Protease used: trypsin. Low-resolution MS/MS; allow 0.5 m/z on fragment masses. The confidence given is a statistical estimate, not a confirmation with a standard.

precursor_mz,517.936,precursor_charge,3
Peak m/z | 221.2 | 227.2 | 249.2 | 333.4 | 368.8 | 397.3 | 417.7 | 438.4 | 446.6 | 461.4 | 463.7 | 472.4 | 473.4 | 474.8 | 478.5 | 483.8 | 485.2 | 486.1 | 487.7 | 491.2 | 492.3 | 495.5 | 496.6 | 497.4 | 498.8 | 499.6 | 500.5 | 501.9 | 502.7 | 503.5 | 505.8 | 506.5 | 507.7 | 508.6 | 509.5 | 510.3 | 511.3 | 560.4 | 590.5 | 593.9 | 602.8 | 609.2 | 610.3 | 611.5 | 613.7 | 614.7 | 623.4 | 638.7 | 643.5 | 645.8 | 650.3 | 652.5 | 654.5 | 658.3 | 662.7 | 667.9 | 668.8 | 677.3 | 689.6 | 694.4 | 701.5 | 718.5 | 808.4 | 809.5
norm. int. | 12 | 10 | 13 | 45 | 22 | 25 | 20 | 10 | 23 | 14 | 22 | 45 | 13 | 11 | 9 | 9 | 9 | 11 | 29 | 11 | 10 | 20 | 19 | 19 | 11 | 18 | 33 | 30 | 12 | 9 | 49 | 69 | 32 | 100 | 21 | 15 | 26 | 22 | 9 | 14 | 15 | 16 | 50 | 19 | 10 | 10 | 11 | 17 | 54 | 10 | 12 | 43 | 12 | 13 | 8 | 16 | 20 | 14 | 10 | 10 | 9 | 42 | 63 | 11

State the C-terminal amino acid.
R, arginine.

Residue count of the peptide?
Length: 14 residues.

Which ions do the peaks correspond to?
{"333.4": "y3", "560.4": "y5", "718.5": "y7", "472.4": "y9++", "652.5": "y12++", "249.2": "b2", "495.5": "b4", "461.4": "b8++", "610.3": "b11++", "689.6": "b13++"}

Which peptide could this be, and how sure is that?
TFVFNPQSANIGTR [confident, 99%]

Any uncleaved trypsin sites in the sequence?
None.

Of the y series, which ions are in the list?
y3, y5, y7, y9 and y12.